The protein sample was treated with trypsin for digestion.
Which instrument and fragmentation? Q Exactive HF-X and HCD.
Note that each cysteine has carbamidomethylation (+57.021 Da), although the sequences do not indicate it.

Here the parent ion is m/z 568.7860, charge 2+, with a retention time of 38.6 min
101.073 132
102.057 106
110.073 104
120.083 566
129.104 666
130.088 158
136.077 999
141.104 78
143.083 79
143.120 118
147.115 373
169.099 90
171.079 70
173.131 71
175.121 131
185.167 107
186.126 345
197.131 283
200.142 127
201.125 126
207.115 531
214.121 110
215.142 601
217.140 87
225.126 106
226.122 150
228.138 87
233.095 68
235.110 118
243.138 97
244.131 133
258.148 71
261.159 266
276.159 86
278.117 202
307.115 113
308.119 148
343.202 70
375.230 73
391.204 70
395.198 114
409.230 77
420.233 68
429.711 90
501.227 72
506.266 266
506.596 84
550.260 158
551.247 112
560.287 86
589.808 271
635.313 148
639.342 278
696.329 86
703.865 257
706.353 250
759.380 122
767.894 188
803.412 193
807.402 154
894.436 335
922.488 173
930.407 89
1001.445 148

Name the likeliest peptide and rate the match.
ELSTAEMVEK, 99%

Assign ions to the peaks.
{"102.057": "a1", "129.104": "y1-H2O", "130.088": "y1-NH3", "147.115": "y1", "215.142": "a2", "225.126": "b2-H2O", "243.138": "b2", "258.148": "y2-H2O", "276.159": "y2", "375.230": "y3", "395.198": "y7-H2O^2", "506.266": "y4", "635.313": "y5", "706.353": "y6", "807.402": "y7", "894.436": "y8"}

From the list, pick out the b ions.
b2.

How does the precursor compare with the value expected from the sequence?
Error in ppm: +12.6 (calculated m/z 568.7788).

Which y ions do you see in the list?
y1, y2, y3, y4, y5, y6, y7 and y8.